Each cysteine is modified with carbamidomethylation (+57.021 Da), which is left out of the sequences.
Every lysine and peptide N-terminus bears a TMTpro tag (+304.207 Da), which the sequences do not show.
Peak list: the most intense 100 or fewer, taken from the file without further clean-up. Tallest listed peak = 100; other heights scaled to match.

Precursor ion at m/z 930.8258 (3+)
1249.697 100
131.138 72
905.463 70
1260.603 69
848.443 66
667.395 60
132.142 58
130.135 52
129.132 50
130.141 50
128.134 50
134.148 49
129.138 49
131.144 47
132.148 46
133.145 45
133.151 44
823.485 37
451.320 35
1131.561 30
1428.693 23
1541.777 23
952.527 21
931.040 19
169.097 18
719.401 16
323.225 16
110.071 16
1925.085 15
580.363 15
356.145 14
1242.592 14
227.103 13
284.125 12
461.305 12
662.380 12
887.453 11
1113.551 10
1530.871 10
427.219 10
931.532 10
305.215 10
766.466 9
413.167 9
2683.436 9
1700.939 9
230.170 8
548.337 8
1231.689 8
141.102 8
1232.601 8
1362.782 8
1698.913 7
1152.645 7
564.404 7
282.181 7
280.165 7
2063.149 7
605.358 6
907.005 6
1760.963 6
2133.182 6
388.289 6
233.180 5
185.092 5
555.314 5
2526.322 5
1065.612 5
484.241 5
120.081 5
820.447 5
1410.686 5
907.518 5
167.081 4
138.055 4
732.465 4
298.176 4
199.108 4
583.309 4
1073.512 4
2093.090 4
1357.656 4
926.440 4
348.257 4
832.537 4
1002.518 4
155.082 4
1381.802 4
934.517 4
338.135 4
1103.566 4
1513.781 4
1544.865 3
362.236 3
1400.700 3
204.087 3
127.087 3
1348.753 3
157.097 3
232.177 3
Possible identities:
* GVSGGGEGPEEPALPSLEGVSEK, probability 99%
Chemical formula: C108[13C]14H198N26[15N]4O43
Precursor error: -0.9 ppm
Matched intensity: 87%
Cleavages seen: 22 of 22
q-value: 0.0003
Neutral mass: 2789.456 Da
Residues the ladder does not order: none
Labelled peaks:
  127.087 int. GP-CO
  128.134 reporter ion
  129.132 reporter ion
  129.138 reporter ion
  130.135 reporter ion
  130.141 reporter ion
  131.138 reporter ion
  131.144 reporter ion
  132.142 reporter ion
  132.148 reporter ion
  133.145 reporter ion
  133.151 reporter ion
  134.148 reporter ion
  141.102 int. PA-CO
  155.082 int. GP
  157.097 int. GV
  167.081 int. PS-H2O
  169.097 int. PA
  185.092 int. PS
  199.108 int. PE-CO
  227.103 int. PE
  280.165 int. LPS-H2O
  282.181 int. PAL
  284.125 int. EGP
  298.176 int. LPS
  305.215 whole tag
  338.135 int. PEE-H2O
  356.145 int. PEE
  362.236 b1
  413.167 int. EGPE
  427.219 int. PSLE
  451.320 y1
  461.305 b2
  484.241 int. PSLEG
  548.337 b3
  580.363 y2
  583.309 int. PSLEGV
  605.358 b4
  662.380 b5
  667.395 y3
  719.401 b6
  766.466 y4
  820.447 a7
  823.485 y5
  848.443 b7
  887.453 b8-H2O
  905.463 b8
  934.517 y6-H2O
  952.527 y6
  1002.518 b9
  1065.612 y7
  1103.566 a10
  1113.551 b10-H2O
  1131.561 b10
  1152.645 y8
  1231.689 y9-H2O
  1232.601 a11
  1242.592 b11-H2O
  1249.697 y9
  1260.603 b11
  1357.656 b12
  1362.782 y10
  1400.700 a13
  1410.686 b13-H2O
  1428.693 b13
  1513.781 a14
  1530.871 y12
  1541.777 b14

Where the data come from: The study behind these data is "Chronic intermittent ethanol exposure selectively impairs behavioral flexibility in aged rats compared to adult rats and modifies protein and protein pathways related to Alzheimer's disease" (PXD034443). Sample origin: Rattus norvegicus. The sample: material: hippocampus; time: aged (70 weeks old at start); tmt mix: ethanol gavage and water gavage rats; fraction: 15. The digest was prepared with trypsin. What were the spectra measured on? Q Exactive HF.